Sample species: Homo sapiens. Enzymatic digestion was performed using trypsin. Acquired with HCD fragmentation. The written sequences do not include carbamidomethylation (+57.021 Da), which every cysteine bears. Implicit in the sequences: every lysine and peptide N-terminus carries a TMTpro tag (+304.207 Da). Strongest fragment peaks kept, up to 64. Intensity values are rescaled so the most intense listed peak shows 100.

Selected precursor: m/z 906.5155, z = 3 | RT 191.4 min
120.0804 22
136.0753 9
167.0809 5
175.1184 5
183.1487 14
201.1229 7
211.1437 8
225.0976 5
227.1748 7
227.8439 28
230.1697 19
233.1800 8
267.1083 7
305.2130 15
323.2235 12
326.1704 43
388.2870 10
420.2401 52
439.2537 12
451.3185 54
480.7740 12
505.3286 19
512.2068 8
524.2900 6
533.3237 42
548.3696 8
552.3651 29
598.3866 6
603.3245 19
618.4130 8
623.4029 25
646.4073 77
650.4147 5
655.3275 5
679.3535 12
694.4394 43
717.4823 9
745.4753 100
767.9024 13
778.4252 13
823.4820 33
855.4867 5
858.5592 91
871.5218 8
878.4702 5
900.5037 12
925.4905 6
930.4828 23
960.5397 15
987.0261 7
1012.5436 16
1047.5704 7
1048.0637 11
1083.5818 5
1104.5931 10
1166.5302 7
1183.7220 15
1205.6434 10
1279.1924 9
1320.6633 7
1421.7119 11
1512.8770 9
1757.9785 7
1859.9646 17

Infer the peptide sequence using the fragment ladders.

The precursor ion at m/z 906.5155 carries charge 3+, so its neutral mass is 2716.525 Da.

Series: y; read from: C-terminus; start: water plus a proton (19.018):
y1 451.3185: +432.3007 = K(+304.21)
y2 552.3651: +101.0466 = T
y3 623.4029: +71.0378 = A
y4 694.4394: +71.0365 = A
y5 823.4820: +129.0426 = E
y6 960.5397: +137.0577 = H
y7 1047.5704: +87.0307 = S
y8 1104.5931: +57.0227 = G
y9 1205.6434: +101.0503 = T
y10 1320.6633: +115.0199 = D
y11 1421.7119: +101.0486 = T
y? 1859.9646: +438.2527 = a gap, left open
MH+ exceeds the last y ion by 857.57, corresponding to a gap, left open

We read the b series from the N-terminus, starting from a proton (1.007):
b1 420.2401: +419.2328 = D with the terminal +304.21
b2 533.3237: +113.0836 = L/I
b3 646.4073: +113.0836 = L/I
b4 745.4753: +99.0680 = V
b5 858.5592: +113.0839 = L/I
b? 1183.7220: +325.1628 = a gap, left open
b? 1512.8770: +329.1550 = a gap, left open
b? 1757.9785: +245.1015 = maybe M + N; order not shown

b 1183.7220 plus y 1421.7119 differs from the neutral mass plus two protons by 113.11 = L/I

Together the steps give DLLVL{325.1628}LTDTGSHEAATK, with each open stretch written as its mass. Read L as L or I.

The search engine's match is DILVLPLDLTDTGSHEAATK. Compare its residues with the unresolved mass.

Gap 325.1628 -> PLD (325.164)
Its calculated mass is 2716.514 Da, and the precursor gives 2716.525.

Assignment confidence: near certain, 99%
Labelled peaks:
745.4753,b4
858.5592,b5
646.4073,b3
451.3185,y1
420.2401,b1
694.4394,y4
326.1704,int(PLD)
533.3237,b2
823.4820,y5
552.3651,y2
623.4029,y3
930.4828,y15 2+
505.3286,a2
603.3245,y9 2+
1859.9646,y15
1012.5436,b16 2+
305.2130,intact tag
1183.7220,b8
960.5397,y6
183.1487,int(LP-CO)
767.9024,y12 2+
900.5037,precursor-H2O 3+
480.7740,y6 2+
439.2537,int(LPLD)
1421.7119,y11
1048.0637,b17 2+
1104.5931,y8
1205.6434,y9
1512.8770,b11
717.4823,a4
618.4130,a3
211.1437,int(LP)
227.1748,int(IL)
987.0261,y16 2+
1320.6633,y10
267.1083,int(HE)
1047.5704,y7
1757.9785,b14
524.2900,y7 2+
655.3275,int(PLDLTD)
1083.5818,b18 2+
225.0976,int(SH)